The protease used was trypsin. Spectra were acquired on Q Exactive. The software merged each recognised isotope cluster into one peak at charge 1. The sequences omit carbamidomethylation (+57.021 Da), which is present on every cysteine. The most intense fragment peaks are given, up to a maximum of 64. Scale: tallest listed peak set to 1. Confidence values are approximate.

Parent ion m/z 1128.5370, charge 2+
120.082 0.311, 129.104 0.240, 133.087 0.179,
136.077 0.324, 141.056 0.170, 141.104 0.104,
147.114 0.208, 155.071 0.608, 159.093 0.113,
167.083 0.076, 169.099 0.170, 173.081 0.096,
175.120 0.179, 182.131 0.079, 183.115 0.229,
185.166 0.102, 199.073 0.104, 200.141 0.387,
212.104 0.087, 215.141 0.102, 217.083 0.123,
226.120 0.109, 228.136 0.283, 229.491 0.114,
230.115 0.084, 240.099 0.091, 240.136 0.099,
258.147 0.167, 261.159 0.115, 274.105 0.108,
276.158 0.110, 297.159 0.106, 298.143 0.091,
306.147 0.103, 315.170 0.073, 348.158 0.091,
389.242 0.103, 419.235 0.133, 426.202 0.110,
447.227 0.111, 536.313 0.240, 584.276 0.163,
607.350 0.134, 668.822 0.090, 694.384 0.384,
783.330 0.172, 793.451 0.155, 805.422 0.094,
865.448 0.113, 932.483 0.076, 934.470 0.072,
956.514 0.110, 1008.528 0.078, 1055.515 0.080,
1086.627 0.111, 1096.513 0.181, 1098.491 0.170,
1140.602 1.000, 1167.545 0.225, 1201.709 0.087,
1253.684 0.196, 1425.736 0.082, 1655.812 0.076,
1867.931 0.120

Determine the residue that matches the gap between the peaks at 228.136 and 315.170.
The spacing of 87.034 matches serine (S), whose residue mass is 87.032.

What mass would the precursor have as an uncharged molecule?
2255.059 Da [(m/z − 1.00728) × 2].

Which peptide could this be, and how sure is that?
* QVSEGTDNGDLPSYVSAFIEK	99%

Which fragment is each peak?
immonium F (120.082), y1-H2O (129.104), immonium Y (136.077), y1 (147.114), SE-H2O internal (199.073), a2 (200.141), SE internal (217.083), b2 (228.136), y2-H2O (258.147), SEG internal (274.105), y2 (276.158), b3-H2O (297.159), b3-NH3 (298.143), SAF internal (306.147), b3 (315.170), PSY internal (348.158), y3 (389.242), SAFI internal (419.235), b4-H2O (426.202), PSYV internal (447.227), y4 (536.313), b6-H2O (584.276), y5 (607.350), y6 (694.384), y7 (793.451), y8 (956.514), y20-H2O++ (1055.515), y10 (1140.602), y11 (1253.684), y13 (1425.736)

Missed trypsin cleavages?
Zero missed sites.